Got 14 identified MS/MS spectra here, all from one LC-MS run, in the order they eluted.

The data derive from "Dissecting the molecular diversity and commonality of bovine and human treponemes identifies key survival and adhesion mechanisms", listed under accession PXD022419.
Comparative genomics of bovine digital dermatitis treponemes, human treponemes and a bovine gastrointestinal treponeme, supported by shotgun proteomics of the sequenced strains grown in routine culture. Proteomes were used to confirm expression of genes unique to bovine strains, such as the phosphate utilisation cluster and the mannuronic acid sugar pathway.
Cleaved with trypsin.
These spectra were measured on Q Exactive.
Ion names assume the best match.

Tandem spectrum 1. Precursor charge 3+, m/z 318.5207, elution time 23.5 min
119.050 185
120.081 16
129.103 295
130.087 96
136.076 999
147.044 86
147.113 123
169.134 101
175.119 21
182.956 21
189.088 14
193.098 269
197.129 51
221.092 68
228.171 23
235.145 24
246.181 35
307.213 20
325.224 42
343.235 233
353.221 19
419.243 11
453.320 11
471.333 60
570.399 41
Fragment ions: 147.11 = y1 +K, 246.18 = y2 +V, 343.24 = y3 +P, 471.33 = y4 +K, 570.40 = y5 +V, 221.09 = b2 +YG, 129.10 = y1-H2O, 130.09 = y1-NH3, 228.17 = y2-H2O, 325.22 = y3-H2O, 453.32 = y4-H2O, 193.10 = a2, 169.13 = internal PV-CO, 197.13 = internal PV, 136.08 = imm Y
Call: YGYVKPVK, 99%
Formula: C47H72N10O11; Error: +2.2 ppm; Share of listed intensity explained: 85%; Protein: Ion-translocating oxidoreductase complex subunit D (rnfD, A0AA87NS47); Measured neutral mass: 952.540 Da; Residues whose order the peaks leave open: Y1-G2

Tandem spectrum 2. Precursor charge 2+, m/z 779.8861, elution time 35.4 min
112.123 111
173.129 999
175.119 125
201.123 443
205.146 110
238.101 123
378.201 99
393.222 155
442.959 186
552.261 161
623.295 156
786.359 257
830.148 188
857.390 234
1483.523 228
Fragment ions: 378.20 = y4, 552.26 = y6 +SS, 623.30 = y7 +A, 786.36 = y8 +Y, 857.39 = y9 +A, 201.12 = b2 +TV, 173.13 = a2
Call: TVTEGTLAYASSSGSK, 90%
Formula: C65H107N17O27; Error: +3.5 ppm; Share of listed intensity explained: 66%; Protein: peptidoglycan glycosyltransferase (HMPREF9195_01813, A0AA87TED0); Measured neutral mass: 1557.758 Da; Residues whose order the peaks leave open: T1-V2, T3-L7, S13-K16

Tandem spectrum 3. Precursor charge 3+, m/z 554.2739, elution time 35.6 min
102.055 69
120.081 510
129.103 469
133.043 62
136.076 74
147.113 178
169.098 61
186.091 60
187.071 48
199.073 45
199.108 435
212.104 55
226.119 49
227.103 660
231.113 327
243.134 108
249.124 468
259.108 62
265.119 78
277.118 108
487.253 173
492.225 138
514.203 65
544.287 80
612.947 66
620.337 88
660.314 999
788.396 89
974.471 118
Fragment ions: 147.11 = y1 +K, 492.23 = y5, 660.31 = y7 +PA, 974.47 = y10 +ADK, 544.29 = y11++ +L, 277.12 = b2 +EF, 129.10 = y1-H2O, 259.11 = b2-H2O, 102.06 = a1, 249.12 = a2, 169.10 = internal AP, 187.07 = internal AD, 199.11 = internal PE-CO, 227.10 = internal PE, 243.13 = internal EL, 120.08 = imm F, 133.04 = imm C(cam)
Call: EFAPELADKPAC[Carbamidomethyl]GGAK, 90%
Formula: C72H113N19O24S; Error: +4.3 ppm; Share of listed intensity explained: 80%; Protein: Fe/B12 periplasmic-binding domain-containing protein (HMPREF9195_00869, A0AA87TGX8); Measured neutral mass: 1659.800 Da; Residues whose order the peaks leave open: E1-F2, A3-E5, A7-K9, P10-A11, C12-A15

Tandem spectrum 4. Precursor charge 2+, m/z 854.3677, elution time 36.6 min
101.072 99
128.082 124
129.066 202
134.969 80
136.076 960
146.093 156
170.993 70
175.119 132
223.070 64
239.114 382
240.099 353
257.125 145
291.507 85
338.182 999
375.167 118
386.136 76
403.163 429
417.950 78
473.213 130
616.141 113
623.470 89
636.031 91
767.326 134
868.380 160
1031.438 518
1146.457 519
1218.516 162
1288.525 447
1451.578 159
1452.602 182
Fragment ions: 175.12 = y1 +R, 338.18 = y2 +Y, 767.33 = y6, 868.38 = y7 +T, 1031.44 = y8 +Y, 1146.46 = y9 +D, 1288.53 = y11 +AA, 257.13 = b2 +QQ, 239.11 = b2-H2O, 240.10 = b2-NH3, 403.16 = b3-NH3, 473.21 = b4-H2O, 101.07 = a1, 136.08 = imm Y
Call: QQYAADYTGEQDYR, 99%
Formula: C73H102N20O28; Error: +2.1 ppm; Share of listed intensity explained: 75%; Protein: Dentilisin complex subunit PrcA (HMPREF9195_01548, A0AA87NR84); Measured neutral mass: 1706.721 Da; Residues whose order the peaks leave open: G9-D12

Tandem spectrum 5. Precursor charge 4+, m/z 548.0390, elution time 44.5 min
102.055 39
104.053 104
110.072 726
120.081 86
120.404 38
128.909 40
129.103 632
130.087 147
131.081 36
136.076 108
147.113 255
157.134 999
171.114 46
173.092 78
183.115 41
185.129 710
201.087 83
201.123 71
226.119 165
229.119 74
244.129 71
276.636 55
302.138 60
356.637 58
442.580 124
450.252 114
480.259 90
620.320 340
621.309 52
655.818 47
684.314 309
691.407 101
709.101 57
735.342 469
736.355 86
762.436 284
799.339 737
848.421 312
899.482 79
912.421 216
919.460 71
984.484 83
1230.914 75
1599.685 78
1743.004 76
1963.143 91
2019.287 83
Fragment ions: 147.11 = y1 +K, 762.44 = y8, 450.25 = y9++ +H, 185.13 = b2 +IA, 129.10 = y1-H2O, 130.09 = y1-NH3, 157.13 = a2, 173.09 = internal AE-CO, 183.12 = internal SI-H2O, 201.09 = internal AE, 201.12 = internal SI, 244.13 = internal DK, 102.06 = imm E, 104.05 = imm M, 110.07 = imm H, 120.08 = imm F
Call: IAETDKFMSAPVHASISGTVK, 90%
Formula: C96H157N25O31S; Error: +3.2 ppm; Share of listed intensity explained: 51%; Protein: Ion-translocating oxidoreductase complex subunit C (rnfC, A0AA87NSQ2); Measured neutral mass: 2188.127 Da; Residues whose order the peaks leave open: I1-A2, E3-V12, A14-V20
Probable second peptide in the scan: LAIDGM[Oxidation]FTGR [z=2] - 480.26 = y4, 684.31 = y6, 799.34 = y7, 912.42 = y8

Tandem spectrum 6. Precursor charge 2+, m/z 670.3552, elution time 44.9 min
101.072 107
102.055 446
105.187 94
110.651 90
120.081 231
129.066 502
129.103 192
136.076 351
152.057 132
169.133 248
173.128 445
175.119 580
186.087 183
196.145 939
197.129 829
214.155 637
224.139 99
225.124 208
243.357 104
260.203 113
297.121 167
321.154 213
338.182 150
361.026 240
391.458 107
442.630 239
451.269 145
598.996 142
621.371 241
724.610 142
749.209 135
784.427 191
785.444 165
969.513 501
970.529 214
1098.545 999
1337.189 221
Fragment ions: 175.12 = y1 +R, 338.18 = y2 +Y, 451.27 = y3 +I, 621.37 = y5 +AV, 784.43 = y6 +Y, 969.51 = y8 +GQ, 1098.55 = y9 +E, 321.15 = y2-NH3, 224.14 = b2-H2O, 225.12 = b2-NH3, 101.07 = a1, 214.16 = a2, 186.09 = internal GQ, 102.06 = imm E, 136.08 = imm Y
Call: QIEGQYAVIYR, 99%
Formula: C61H94N16O18; Error: +2.0 ppm; Share of listed intensity explained: 47%; Protein: Uncharacterized protein (HMPREF9195_02368, A0AA87TFG2); Measured neutral mass: 1338.696 Da; Residues whose order the peaks leave open: Q1-I2, G4-Q5, A7-V8

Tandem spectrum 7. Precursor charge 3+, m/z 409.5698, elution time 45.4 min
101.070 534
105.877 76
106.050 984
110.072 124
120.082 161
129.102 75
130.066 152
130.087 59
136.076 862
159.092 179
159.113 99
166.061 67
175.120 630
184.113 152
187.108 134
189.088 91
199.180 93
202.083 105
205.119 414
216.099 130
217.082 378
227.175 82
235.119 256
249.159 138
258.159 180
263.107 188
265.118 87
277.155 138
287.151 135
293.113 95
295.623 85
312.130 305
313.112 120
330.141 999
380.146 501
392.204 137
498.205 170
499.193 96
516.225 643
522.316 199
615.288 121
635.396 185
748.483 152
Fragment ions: 175.12 = y1 +R, 205.12 = y3++ +PH, 522.32 = y4 +I, 635.40 = y5 +L, 748.48 = y6 +L, 187.11 = b2 +VS, 392.20 = y3-NH3, 159.11 = a2, 380.15 = internal SEY, 110.07 = imm H, 136.08 = imm Y
Call: VSEYLLIPHR, 99%
Formula: C57H91N15O15; Error: +4.6 ppm; Share of listed intensity explained: 33%; Protein: Phospho-N-acetylmuramoyl-pentapeptide-transferase (HMPREF9195_01673, A0AA87NLH9); Measured neutral mass: 1225.688 Da; Residues whose order the peaks leave open: V1-S2, E3-Y4, P8-H9

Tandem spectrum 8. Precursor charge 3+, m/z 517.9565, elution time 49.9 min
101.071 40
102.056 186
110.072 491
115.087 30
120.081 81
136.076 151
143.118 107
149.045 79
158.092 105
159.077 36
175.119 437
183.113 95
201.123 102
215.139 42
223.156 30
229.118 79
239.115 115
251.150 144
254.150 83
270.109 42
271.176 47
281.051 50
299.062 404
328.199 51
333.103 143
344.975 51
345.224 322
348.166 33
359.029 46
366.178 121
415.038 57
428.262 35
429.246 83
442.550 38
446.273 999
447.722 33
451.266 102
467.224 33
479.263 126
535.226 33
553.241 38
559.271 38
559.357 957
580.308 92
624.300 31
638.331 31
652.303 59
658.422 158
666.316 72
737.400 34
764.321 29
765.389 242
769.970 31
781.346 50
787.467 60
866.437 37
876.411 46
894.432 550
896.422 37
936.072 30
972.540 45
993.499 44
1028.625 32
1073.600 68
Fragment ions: 175.12 = y1 +R, 345.22 = y3 +GI, 446.27 = y4 +T, 559.36 = y5 +I, 658.42 = y6 +V, 787.47 = y7 +E, 972.54 = y9 +GQ, 1073.60 = y10 +T, 229.12 = b2 +ID, 479.26 = b4 +LH, 580.31 = b5 +T, 765.39 = b7 +GQ, 894.43 = b8 +E, 447.72 = b8++, 993.50 = b9 +V, 158.09 = y1-NH3, 271.18 = y2-NH3, 328.20 = y3-NH3, 428.26 = y4-H2O, 429.25 = y4-NH3, 876.41 = b8-H2O, 201.12 = a2, 451.27 = a4, 866.44 = a8, 159.08 = internal TG, 215.14 = internal IT, 223.16 = internal LH-CO, 239.12 = internal HT, 251.15 = internal LH, 366.18 = internal DLH, 467.22 = internal DLHT, 101.07 = imm Q, 102.06 = imm E, 110.07 = imm H
Call: IDLHTGQEVITGIR, 95%
Formula: C67H114N20O22; Error: +3.9 ppm; Share of listed intensity explained: 75%; Protein: ABC3 transporter permease protein domain-containing protein (HMPREF9195_02238, A0AA87NK90); Measured neutral mass: 1550.848 Da; Residues whose order the peaks leave open: I1-D2, L3-H4, G6-Q7, G12-I13

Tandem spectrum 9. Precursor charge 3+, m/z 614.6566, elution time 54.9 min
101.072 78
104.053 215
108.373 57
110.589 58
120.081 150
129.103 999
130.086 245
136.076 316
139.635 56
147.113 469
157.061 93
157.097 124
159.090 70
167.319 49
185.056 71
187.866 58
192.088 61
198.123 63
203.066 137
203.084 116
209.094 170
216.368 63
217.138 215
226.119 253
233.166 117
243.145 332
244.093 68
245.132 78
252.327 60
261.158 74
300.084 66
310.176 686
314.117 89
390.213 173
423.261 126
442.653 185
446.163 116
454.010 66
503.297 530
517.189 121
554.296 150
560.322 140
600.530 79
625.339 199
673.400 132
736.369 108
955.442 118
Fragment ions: 147.11 = y1 +K, 310.18 = y2 +Y, 423.26 = y3 +L, 554.30 = y4 +M, 625.34 = y5 +A, 955.44 = y8 +SDQ, 243.15 = b2 +NK, 390.21 = b3 +F, 503.30 = b4 +I, 673.40 = b6 +IG, 129.10 = y1-H2O, 130.09 = y1-NH3, 736.37 = y6-NH3, 226.12 = b2-NH3, 157.10 = internal GV, 185.06 = internal DS-H2O, 203.07 = internal DS, 203.08 = internal AM, 217.14 = internal ML-CO, 233.17 = internal FI-CO, 244.09 = internal DQ, 245.13 = internal ML, 261.16 = internal FI, 101.07 = imm Q, 104.05 = imm M, 120.08 = imm F, 136.08 = imm Y
Call: NKFIIGVDSDQAMLYK, 99%
Formula: C83H132N20O25S; Error: +4.7 ppm; Share of listed intensity explained: 78%; Protein: ABC transporter substrate-binding protein PnrA-like domain-containing protein (HMPREF9195_01189, A0AA87NRV4); Measured neutral mass: 1840.948 Da; Residues whose order the peaks leave open: N1-K2, I5-G6, V7-D8, S9-Q11

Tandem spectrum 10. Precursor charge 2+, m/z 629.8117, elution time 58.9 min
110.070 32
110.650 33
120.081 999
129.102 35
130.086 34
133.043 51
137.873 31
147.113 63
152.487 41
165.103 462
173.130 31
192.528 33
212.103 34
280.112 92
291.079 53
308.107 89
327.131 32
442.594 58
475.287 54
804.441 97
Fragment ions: 147.11 = y1 +K, 475.29 = y4 +NTL, 804.44 = y7 +SIE, 308.11 = b2 +FC[Carbamidomethyl], 129.10 = y1-H2O, 130.09 = y1-NH3, 280.11 = a2, 120.08 = imm F, 133.04 = imm C(cam)
Call: FC[Carbamidomethyl]FSIENTLK, 90%
Formula: C57H87N13O17S; Error: +2.0 ppm; Share of listed intensity explained: 64%; Protein: Methyl-accepting chemotaxis protein (HMPREF9195_00042, A0AA87THI4); Measured neutral mass: 1257.609 Da; Residues whose order the peaks leave open: F1-C2, S4-E6, N7-L9

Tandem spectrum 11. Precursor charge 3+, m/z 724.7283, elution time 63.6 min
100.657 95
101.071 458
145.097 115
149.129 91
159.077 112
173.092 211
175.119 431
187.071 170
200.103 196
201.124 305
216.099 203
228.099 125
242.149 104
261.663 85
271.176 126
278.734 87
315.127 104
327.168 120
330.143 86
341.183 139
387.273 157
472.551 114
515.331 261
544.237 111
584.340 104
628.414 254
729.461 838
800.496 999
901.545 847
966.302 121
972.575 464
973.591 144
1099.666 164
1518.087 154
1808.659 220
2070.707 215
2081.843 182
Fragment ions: 175.12 = y1 +R, 387.27 = y3 +VL, 515.33 = y4 +Q, 628.41 = y5 +L, 729.46 = y6 +T, 800.50 = y7 +A, 901.55 = y8 +T, 972.58 = y9 +A, 201.12 = b2 +LS, 271.18 = y2-NH3, 341.18 = b4-H2O, 145.10 = internal AT-CO, 159.08 = internal GT, 173.09 = internal AT, 187.07 = internal DA, 200.10 = internal AQ, 216.10 = internal SQ, 242.15 = internal LQ, 330.14 = internal SQN, 101.07 = imm Q
Call: LSGTVSQNVDAQATATLQVLR, 90%
Formula: C91H158N28O33; Error: +3.9 ppm; Share of listed intensity explained: 74%; Protein: Glucose/galactose-binding lipoprotein (HMPREF9195_01199, A0AA87NS62); Measured neutral mass: 2171.163 Da; Residues whose order the peaks leave open: L1-S2, G3-Q12, V19-L20

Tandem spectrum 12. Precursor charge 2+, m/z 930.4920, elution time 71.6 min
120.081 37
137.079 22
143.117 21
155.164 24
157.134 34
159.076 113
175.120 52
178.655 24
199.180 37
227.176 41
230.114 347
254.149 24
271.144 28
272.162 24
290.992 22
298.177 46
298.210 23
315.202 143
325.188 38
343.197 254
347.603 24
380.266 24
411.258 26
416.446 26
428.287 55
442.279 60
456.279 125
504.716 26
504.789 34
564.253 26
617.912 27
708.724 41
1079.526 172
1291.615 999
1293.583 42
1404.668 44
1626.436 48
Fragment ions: 175.12 = y1 +R, 564.25 = y5, 1079.53 = y10, 1291.62 = y12 +PD, 159.08 = b2 +SA, 230.11 = b3 +A, 343.20 = b4 +I, 456.28 = b5 +L, 325.19 = b4-H2O, 315.20 = a4, 428.29 = a5, 199.18 = internal IL-CO, 227.18 = internal IL, 254.15 = internal GTL-H2O, 272.16 = internal GTL, 298.21 = internal AIL
Call: SAAILLPDGTLMLNMSGR, 90%
Formula: C79H138N22O25S2; Error: +2.7 ppm; Share of listed intensity explained: 78%; Protein: Lipoprotein (HMPREF9195_02205, A0AA87NPY4); Measured neutral mass: 1858.969 Da; Residues whose order the peaks leave open: S1-A2, P7-D8, G9-L13, N14-G17

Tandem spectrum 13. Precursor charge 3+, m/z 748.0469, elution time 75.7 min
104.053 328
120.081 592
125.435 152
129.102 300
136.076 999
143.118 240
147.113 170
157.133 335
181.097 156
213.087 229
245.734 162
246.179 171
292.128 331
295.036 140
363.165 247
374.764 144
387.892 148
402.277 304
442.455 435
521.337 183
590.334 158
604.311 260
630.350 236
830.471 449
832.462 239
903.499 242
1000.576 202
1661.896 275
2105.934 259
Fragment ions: 147.11 = y1 +K, 246.18 = y2 +V, 402.28 = y4 +GV, 590.33 = y6 +GM, 832.46 = y8 +LE, 903.50 = y9 +A, 292.13 = b2 +YQ, 363.17 = b3 +A, 129.10 = y1-H2O, 104.05 = imm M, 120.08 = imm F, 136.08 = imm Y
Call: YQALTFAEGNMIALEGMGVVK, 90%
Formula: C100H160N24O30S2; Error: +0.7 ppm; Share of listed intensity explained: 50%; Protein: ABC transporter periplasmic binding protein, thiB subfamily (HMPREF9195_01799, A0AA87TEC6); Measured neutral mass: 2241.119 Da; Residues whose order the peaks leave open: Y1-Q2, L4-I12, L14-E15, G16-M17, G18-V19

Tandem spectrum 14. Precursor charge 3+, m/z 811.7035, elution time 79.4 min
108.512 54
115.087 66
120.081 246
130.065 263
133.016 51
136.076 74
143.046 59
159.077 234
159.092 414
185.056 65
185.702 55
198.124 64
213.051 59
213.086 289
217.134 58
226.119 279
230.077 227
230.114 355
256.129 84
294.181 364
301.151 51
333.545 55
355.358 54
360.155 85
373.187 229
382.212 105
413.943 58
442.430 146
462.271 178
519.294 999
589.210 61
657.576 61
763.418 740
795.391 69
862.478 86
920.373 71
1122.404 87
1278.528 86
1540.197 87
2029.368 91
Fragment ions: 294.18 = y2 +FK, 519.29 = y4 +PQ, 763.42 = y6 +PF, 382.21 = y6++, 862.48 = y7 +V, 230.08 = b2 +DN, 213.05 = b2-NH3, 1122.40 = b10-NH3, 198.12 = internal PQ-CO, 213.09 = internal PD, 226.12 = internal PQ, 360.16 = internal PDF, 373.19 = internal FPQ, 120.08 = imm F, 136.08 = imm Y, 159.09 = imm W
Call: DNPDFYNSGEWM[Oxidation]VVPFPQFK, 90%
Formula: C114H153N25O33S; Error: +4.2 ppm; Share of listed intensity explained: 64%; Protein: ABC transporter substrate-binding protein (HMPREF9195_00521, A0AA87NSU5); Measured neutral mass: 2432.089 Da; Residues whose order the peaks leave open: D1-N2, P3-V13, P15-F16, P17-Q18, F19-K20